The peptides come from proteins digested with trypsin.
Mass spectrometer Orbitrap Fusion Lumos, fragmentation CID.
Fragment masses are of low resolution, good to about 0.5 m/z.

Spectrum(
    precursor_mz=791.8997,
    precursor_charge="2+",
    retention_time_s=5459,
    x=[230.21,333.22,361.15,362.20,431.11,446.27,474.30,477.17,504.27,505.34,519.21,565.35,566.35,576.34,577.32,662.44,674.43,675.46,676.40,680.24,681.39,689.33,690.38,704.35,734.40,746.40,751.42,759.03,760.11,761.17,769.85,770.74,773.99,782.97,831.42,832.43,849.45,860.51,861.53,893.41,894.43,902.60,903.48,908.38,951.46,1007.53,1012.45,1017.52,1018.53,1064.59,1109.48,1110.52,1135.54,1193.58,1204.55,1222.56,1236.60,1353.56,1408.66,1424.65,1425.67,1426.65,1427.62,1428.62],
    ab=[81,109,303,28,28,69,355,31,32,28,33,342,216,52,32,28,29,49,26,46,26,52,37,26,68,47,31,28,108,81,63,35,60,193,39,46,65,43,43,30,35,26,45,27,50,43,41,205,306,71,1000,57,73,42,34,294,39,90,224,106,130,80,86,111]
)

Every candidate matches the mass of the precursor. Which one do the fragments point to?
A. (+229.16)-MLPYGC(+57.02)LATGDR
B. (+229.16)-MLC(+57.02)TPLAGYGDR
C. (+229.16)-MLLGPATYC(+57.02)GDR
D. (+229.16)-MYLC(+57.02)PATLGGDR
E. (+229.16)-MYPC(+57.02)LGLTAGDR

Answer: A, (+229.16)-MLPYGC(+57.02)LATGDR. b and y ions that find a matching peak: 13 for A, 8 for B, 6 for C, 6 for D and 9 for E.

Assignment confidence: 0.98
Fragment ions: 1109.48 -> y10; 474.30 -> b2; 361.15 -> b1; 1222.56 -> y11; 1408.66 -> b11; 782.97 -> p-H2O++; 333.22 -> a1; 1135.54 -> b8; 1064.59 -> b7; 446.27 -> a2; 734.40 -> b4; 849.45 -> y8; 1110.52 -> y10 isotope; 951.46 -> b6; 832.43 -> y8-NH3; 1012.45 -> y9; 1236.60 -> b9; 831.42 -> y8-H2O; 1204.55 -> y11-H2O; 519.21 -> y5; 431.11 -> y4-NH3; 362.20 -> b1 isotope